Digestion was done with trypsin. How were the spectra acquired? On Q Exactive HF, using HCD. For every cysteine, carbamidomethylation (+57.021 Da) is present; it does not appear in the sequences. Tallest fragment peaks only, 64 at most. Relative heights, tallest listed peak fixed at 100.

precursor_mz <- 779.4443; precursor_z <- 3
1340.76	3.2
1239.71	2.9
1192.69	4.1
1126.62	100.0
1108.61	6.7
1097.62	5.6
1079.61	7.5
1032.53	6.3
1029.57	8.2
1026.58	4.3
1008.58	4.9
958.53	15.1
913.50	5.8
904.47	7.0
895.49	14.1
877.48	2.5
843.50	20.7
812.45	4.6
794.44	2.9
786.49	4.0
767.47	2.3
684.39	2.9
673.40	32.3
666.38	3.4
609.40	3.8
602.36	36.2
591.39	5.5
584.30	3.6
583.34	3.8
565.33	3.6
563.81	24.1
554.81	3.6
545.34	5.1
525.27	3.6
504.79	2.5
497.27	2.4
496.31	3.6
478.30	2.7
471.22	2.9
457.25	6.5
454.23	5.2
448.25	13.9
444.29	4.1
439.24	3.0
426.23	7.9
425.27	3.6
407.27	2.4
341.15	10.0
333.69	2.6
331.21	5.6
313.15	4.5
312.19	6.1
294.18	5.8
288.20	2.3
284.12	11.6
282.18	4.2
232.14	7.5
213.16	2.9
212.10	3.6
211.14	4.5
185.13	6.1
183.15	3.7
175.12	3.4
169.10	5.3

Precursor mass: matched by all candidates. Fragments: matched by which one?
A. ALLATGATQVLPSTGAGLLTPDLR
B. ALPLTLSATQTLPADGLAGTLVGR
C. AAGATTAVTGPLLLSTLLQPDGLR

The answer is B, ALPLTLSATQTLPADGLAGTLVGR.

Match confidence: very high, 99%
What each peak is: 175.12 y1, 232.14 y2, 331.21 y3, 444.29 y4, 545.34 y5, 602.36 y6, 673.40 y7, 786.49 y8, 843.50 y9, 958.53 y10, 1029.57 y11, 1126.62 y12, 563.81 y12++, 1239.71 y13, 1340.76 y14, 185.13 b2, 282.18 b3, 496.31 b5, 609.40 b6, 767.47 b8, 1097.62 b11, 1108.61 y12-H2O, 554.81 y12-H2O++, 478.30 b5-H2O, 591.39 b6-H2O, 1079.61 b11-H2O, 1192.69 b12-H2O, 169.10 internal PA, 183.15 internal LP-CO, 211.14 internal LP, 213.16 internal LV, 284.12 internal PAD, 294.18 internal PLT-H2O, 312.19 internal PLT, 341.15 internal PADG, 425.27 internal LPLT, 454.23 internal PADGL, 525.27 internal PADGLA, 583.34 internal PLTLSA